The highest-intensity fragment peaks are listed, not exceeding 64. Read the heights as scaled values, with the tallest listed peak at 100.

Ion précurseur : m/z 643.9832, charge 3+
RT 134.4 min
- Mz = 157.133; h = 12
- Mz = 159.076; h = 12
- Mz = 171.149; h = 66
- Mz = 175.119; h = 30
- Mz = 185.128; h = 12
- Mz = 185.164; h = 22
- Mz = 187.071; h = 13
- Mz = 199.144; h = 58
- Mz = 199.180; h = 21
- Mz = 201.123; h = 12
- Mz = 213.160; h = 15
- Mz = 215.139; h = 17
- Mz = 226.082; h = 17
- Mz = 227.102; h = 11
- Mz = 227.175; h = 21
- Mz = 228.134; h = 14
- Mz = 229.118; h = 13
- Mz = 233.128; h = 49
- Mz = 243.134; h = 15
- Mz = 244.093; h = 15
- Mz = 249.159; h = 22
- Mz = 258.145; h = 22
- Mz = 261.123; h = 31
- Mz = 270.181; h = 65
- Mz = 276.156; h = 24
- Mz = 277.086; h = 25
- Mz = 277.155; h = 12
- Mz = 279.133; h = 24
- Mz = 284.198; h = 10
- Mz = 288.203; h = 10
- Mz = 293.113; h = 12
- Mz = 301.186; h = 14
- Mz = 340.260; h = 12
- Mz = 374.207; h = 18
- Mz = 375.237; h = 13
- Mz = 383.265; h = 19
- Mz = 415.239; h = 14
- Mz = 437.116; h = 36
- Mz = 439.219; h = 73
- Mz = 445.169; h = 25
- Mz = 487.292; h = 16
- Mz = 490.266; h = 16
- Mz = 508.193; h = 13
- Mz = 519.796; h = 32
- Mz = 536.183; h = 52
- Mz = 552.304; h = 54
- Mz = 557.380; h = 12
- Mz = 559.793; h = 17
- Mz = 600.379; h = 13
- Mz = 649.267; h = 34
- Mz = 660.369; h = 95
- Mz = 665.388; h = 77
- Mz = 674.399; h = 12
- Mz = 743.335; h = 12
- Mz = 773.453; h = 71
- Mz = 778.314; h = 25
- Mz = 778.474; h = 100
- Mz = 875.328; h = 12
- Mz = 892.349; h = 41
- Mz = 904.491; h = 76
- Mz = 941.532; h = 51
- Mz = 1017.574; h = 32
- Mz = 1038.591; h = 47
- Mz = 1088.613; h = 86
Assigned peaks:
* 258.15 = y2-H2O
* 276.16 = y2
* 277.09 = b2
* 340.26 = int. ILI
* 374.21 = int. PYI
* 437.12 = b3
* 439.22 = y3
* 487.29 = int. PYIL
* 508.19 = a4
* 519.80 = y8++
* 536.18 = b4
* 552.30 = y4
* 600.38 = int. PYILI
* 649.27 = b5
* 665.39 = y5
* 778.31 = b6
* 778.47 = y6
* 875.33 = b7-NH3
* 892.35 = b7
* 941.53 = y7
* 1038.59 = y8
Matches:
1. M[Oxidation]EC[Carbamidomethyl]VLENPYILIYEK	0.99
Monoisotopic mass: 1928.9264 Da; Error: +0.7 ppm; Protein's organism: Aquifex aeolicus
Further peaks fit a co-eluting peptide: VVALMLGLDSIR, 2+, precursor 643.88. Ions: y1 175.12, b2 199.14, b3 270.18, y2 288.20, y3 375.24, b4 383.27, y4 490.27, y6 660.37, y7 773.45, y8 904.49, y9 1017.57, y10 1088.61

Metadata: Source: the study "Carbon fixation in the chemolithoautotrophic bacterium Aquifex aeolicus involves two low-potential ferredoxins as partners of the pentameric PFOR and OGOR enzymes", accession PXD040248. Taxonomy: Aquifex aeolicus. The sample: strain: VF5; material: cells; medium: SME mineral medium with thiosulfate under H2/CO2; time: late exponential phase; extract: total protein extract (5% SDS), S-Trap digestion. Cleavage enzyme: trypsin. The instrument was Q Exactive, and the fragmentation method was HCD.